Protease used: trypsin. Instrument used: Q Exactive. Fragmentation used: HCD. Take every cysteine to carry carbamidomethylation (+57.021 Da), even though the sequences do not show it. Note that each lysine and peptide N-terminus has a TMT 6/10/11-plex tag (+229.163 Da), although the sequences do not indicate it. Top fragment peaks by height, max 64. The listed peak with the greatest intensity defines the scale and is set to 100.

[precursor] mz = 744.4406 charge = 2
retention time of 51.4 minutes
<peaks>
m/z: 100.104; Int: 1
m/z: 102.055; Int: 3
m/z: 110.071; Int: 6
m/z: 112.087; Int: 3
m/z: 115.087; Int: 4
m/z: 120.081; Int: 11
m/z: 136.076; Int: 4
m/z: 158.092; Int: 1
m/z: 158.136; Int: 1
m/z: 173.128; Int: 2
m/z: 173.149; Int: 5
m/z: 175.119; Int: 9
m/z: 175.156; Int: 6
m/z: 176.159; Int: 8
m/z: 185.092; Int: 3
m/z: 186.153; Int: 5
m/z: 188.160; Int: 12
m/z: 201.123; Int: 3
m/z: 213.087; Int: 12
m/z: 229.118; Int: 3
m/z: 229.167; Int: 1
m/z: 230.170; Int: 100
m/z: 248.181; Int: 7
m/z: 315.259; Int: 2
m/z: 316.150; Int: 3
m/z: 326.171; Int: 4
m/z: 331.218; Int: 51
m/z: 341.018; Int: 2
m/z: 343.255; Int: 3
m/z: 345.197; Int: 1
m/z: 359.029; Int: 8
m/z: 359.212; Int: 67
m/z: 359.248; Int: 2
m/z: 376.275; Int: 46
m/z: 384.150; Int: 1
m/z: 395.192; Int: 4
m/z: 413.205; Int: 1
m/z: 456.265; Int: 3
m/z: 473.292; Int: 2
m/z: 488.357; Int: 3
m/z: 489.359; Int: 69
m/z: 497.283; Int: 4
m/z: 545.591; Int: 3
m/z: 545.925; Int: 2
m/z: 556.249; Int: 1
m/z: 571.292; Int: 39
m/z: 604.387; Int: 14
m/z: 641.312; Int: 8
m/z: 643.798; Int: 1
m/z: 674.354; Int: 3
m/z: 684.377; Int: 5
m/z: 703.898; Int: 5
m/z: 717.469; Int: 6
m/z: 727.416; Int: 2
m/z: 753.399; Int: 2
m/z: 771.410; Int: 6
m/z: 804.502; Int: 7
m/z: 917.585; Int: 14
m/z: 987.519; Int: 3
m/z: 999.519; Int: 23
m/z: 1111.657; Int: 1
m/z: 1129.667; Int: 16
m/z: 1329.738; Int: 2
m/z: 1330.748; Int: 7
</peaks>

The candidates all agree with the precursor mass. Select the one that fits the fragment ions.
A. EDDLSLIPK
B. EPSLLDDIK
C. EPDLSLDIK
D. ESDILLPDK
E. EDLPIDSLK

Candidate C. Match counts for b and y ions: 3 for A, 8 for B, 13 for C, 4 for D and 7 for E.

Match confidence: 99%
Peaks accounted for:
- tag ion, 230.17
- y2, 489.36
- b1, 359.21
- a1, 331.22
- y1, 376.28
- b3, 571.29
- b7, 999.52
- y8, 1129.67
- y3, 604.39
- y6, 917.59
- internal PD, 213.09
- internal PDLSLD, 641.31
- y5, 804.50
- b5, 771.41
- y4, 717.47
- b4, 684.38
- internal PDL, 326.17
- b2, 456.27
- internal LS, 201.12
- internal DL, 229.12
- internal PD-CO, 185.09
- internal DLS, 316.15
- immonium E, 102.06
- internal LS-CO, 173.13
- y1-NH3, 359.25
- b5-H2O, 753.40
- internal PDLS, 413.21
- y8-H2O, 1111.66